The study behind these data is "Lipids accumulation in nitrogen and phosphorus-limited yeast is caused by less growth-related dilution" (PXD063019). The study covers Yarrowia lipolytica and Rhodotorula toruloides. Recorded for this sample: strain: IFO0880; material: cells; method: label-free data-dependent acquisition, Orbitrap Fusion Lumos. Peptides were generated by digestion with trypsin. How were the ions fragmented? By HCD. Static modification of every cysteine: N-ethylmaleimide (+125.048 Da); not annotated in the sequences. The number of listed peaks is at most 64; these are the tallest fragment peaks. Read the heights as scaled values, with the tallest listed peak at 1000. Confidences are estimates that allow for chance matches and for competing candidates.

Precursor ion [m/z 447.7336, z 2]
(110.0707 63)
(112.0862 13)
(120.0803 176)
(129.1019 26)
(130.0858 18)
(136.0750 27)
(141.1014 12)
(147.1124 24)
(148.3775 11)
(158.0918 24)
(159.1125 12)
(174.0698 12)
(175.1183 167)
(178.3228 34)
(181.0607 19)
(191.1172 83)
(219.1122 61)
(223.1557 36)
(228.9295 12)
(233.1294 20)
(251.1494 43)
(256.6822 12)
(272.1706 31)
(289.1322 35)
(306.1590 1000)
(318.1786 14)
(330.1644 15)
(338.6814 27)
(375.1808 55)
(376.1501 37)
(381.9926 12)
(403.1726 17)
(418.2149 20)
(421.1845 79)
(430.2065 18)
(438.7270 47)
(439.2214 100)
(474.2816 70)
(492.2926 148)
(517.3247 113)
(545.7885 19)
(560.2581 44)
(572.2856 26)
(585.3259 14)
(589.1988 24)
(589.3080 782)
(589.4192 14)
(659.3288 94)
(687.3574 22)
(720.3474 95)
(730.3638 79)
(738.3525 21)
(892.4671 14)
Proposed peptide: FAVRDMR
Est. probability: 0.98
Also possible: -
Chemical formula: C38H63N13O10S; Precursor mass error: -1.7 ppm; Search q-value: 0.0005; Residues the ladder does not order: F1-A2
Fragment assignments: 306.16 -> y2, 589.31 -> b5, 120.08 -> immonium F, 175.12 -> y1, 439.22 -> p-NH3++, 720.35 -> b6, 659.33 -> y5-NH3, 191.12 -> a2, 421.18 -> y3, 730.36 -> y6-NH3, 474.28 -> b4, 219.11 -> b2, 438.73 -> p-H2O++, 560.26 -> y4-NH3, 289.13 -> y2-NH3, 338.68 -> y5++, 572.29 -> b5-NH3, 158.09 -> y1-NH3, 403.17 -> y3-H2O, 330.16 -> y5-NH3++, 318.18 -> b3, 112.09 -> immonium R-NH3